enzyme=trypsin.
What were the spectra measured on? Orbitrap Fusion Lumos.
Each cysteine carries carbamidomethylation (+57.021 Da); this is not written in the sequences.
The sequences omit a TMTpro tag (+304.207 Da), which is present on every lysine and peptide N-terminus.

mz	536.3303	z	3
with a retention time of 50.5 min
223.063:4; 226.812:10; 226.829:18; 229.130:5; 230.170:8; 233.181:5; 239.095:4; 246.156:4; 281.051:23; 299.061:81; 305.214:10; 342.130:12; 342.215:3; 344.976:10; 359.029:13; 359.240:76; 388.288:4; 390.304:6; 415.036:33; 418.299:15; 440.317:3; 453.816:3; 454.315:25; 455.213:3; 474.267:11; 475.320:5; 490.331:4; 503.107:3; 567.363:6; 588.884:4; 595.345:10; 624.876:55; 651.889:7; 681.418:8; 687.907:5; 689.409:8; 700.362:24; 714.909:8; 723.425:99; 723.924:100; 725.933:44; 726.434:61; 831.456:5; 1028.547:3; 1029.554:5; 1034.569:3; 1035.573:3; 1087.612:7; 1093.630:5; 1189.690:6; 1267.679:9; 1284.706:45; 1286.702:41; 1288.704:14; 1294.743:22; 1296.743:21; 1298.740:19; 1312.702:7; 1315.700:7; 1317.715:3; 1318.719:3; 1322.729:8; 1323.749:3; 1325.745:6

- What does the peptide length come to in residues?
  Peptide length = 9 residues.

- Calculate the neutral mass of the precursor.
  Result 1605.969 Da; calc: (m/z − 1.00728) × 3.

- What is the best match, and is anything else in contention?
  {"IGKPEDIAR": "firm, 99%"}

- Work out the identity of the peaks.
  359.240 -> y(3), 624.876 -> b(6)²⁺, 454.315 -> b(3)²⁺, 700.362 -> y(6), 418.299 -> b(1), 342.130 -> int. PED, 474.267 -> y(4), 595.345 -> y(8)²⁺, 305.214 -> whole tag, 681.418 -> b(7)²⁺, 390.304 -> a(1), 567.363 -> b(5)²⁺, 1189.690 -> y(8), 229.130 -> y(2)-NH3, 475.320 -> b(2), 246.156 -> y(2), 455.213 -> int. PEDI, 342.215 -> y(3)-NH3

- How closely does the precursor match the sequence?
  Theory gives m/z 536.3306; the error is then -0.5 ppm.

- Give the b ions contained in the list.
  b1, b2, b3, b5, b6 and b7.

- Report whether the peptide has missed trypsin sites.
  No missed sites.